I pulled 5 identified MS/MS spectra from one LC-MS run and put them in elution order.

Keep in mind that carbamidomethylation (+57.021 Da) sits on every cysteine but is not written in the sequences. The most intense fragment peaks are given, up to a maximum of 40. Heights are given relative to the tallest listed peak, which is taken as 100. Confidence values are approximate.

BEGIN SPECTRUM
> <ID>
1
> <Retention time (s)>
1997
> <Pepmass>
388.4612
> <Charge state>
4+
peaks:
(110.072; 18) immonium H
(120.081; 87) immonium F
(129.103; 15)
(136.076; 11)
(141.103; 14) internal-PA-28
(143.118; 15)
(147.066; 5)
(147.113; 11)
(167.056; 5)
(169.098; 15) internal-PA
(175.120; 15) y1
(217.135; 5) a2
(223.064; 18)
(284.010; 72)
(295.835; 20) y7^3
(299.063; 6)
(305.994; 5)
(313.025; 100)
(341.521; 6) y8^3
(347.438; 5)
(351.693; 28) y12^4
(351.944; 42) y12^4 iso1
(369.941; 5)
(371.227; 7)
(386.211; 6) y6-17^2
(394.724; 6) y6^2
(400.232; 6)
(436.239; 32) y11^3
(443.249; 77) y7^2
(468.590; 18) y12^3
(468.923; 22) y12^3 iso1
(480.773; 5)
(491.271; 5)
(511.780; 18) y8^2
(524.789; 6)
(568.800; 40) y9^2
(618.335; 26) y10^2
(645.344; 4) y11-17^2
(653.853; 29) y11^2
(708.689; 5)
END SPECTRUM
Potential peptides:
* FPAVNHPQSLERR, 99%

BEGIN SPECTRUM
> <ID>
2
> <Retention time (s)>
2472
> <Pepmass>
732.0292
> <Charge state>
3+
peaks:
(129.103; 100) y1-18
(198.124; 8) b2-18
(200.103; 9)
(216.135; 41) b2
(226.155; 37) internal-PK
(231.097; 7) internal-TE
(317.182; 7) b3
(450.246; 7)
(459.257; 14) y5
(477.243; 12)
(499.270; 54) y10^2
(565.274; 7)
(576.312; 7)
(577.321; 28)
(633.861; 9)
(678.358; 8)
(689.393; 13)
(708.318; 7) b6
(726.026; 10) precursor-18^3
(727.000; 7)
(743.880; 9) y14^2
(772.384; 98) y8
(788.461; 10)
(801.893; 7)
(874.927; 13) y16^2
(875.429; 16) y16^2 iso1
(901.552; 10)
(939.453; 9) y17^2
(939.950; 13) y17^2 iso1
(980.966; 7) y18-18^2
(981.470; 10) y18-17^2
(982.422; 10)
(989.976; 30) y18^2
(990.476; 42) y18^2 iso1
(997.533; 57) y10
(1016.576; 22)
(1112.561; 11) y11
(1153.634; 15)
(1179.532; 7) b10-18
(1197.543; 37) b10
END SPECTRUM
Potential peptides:
* SKTEFDFNIDPKPSEGPGTK, 90%

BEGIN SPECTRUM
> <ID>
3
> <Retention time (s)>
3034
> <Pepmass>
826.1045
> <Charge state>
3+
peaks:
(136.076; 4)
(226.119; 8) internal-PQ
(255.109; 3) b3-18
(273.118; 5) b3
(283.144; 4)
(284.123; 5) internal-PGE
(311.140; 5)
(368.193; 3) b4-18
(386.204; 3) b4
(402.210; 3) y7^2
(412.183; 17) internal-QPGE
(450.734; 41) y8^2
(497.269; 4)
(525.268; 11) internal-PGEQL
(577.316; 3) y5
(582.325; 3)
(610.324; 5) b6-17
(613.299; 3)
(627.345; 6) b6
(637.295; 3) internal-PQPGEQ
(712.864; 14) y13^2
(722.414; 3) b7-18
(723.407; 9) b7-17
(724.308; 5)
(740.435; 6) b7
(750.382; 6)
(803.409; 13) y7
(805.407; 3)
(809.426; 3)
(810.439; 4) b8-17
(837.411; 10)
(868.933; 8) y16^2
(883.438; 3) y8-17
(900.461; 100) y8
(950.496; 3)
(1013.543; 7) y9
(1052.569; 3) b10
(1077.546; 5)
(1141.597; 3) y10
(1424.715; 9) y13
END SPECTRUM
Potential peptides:
* ANSLQLLSPQPGEQLPPEMTVAR, 90%

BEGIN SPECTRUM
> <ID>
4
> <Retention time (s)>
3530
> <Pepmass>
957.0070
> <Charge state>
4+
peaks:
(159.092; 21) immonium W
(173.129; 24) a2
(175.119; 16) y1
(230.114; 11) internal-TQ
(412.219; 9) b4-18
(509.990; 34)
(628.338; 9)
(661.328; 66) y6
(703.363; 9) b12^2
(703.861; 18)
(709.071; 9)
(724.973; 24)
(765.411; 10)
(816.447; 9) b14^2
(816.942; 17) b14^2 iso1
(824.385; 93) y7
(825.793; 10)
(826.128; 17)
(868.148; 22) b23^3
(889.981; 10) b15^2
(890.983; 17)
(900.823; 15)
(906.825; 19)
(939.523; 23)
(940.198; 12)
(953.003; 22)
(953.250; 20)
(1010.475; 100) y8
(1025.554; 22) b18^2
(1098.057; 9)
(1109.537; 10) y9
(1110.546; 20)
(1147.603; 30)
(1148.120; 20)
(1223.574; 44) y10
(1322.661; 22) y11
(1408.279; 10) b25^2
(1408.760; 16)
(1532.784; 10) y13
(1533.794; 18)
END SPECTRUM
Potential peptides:
* SITQIKYNREGDLLFTVAKDPIVNVWYSVNGER, 90%

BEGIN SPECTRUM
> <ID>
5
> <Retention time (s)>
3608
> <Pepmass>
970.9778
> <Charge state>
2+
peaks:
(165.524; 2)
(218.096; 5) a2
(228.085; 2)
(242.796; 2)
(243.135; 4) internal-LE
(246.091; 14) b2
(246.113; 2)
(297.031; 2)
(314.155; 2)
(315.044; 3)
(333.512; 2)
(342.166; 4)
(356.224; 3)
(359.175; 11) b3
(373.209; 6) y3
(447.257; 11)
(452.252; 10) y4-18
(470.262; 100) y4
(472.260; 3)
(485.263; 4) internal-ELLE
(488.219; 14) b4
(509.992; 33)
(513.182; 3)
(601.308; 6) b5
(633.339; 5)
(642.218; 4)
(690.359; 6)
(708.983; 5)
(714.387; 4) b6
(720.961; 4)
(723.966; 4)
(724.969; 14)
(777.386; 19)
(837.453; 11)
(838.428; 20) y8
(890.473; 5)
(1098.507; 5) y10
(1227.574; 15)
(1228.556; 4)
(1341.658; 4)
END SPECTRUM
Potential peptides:
* NMLELLEEMPN(+0.98)GVPPEK, 99%

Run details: Derived from Homo sapiens. Protease for the digest: trypsin. The data were collected using HCD fragmentation.